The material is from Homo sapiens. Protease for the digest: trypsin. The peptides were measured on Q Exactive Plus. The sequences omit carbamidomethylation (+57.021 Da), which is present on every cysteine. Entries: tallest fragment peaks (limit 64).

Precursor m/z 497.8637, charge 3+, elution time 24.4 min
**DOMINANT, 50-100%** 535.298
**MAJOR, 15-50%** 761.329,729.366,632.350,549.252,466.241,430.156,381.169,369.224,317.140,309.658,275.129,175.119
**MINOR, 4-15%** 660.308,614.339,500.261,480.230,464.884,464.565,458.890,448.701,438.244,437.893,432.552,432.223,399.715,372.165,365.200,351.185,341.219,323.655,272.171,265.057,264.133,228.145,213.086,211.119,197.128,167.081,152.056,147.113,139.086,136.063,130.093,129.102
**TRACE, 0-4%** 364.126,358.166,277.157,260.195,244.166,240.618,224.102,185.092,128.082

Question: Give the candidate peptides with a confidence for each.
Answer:
1. ARHDS[+79.9663]PDPS[+79.9663]PPR [99%]

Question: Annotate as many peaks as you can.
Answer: y1 at 175.119, int. PD-CO at 185.092, b2-NH3 at 211.119, int. PD at 213.086, b2 at 228.145, b4²⁺ at 240.618, int. S[+79.9663]P at 265.057, y2 at 272.171, b5-H3PO4²⁺ at 275.129, y5²⁺ at 317.140, b6-H3PO4²⁺ at 323.655, b3 at 365.200, y3 at 369.224, b7-H3PO4²⁺ at 381.169, b7²⁺ at 430.156, y4-H3PO4 at 438.244, b4 at 480.230, y5-H3PO4 at 535.298, b5-H3PO4 at 549.252, b7-H3PO4 at 761.329

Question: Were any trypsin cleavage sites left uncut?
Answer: No cut occurred after R2, so the count is 1.

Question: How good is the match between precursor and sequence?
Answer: Against the calculated m/z of 497.8641, the error is -0.8 ppm.

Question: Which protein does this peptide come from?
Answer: BUD13 homolog (BUD13, Q9BRD0), residues 193 to 204.